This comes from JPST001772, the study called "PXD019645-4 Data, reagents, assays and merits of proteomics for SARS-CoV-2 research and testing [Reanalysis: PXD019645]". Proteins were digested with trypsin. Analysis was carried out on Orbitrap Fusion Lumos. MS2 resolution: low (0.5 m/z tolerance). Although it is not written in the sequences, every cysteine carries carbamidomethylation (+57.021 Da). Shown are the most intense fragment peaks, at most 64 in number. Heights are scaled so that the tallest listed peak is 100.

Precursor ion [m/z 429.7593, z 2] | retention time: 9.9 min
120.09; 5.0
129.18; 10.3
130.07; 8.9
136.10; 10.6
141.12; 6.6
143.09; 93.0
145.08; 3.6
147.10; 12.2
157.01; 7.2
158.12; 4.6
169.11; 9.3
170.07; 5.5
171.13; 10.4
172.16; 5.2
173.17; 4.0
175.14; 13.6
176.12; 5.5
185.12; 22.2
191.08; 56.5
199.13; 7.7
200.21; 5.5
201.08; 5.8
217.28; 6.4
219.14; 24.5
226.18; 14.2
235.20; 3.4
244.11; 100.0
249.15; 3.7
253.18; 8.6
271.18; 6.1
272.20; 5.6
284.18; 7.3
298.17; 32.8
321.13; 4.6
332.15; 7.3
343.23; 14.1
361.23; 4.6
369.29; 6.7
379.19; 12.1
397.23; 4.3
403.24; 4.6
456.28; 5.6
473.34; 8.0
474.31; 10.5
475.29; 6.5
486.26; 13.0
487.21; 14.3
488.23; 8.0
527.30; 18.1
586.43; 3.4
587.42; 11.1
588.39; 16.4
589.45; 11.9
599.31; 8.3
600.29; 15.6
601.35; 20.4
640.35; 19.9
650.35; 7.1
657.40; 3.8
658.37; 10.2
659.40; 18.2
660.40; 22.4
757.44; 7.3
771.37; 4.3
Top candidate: SMLAIVPK (confident, 99%)
Theoretical neutral mass: 857.5045 Da
Matched intensity: 34%
Residues the ladder does not order: none
Annotation: y1 at 147.10, a2 at 191.08, b2-H2O at 201.08, b2 at 219.14, y2-H2O at 226.18, y2 at 244.11, b3 at 332.15, y3 at 343.23, b4 at 403.24, y4 at 456.28, y5 at 527.30, y6 at 640.35, y7 at 771.37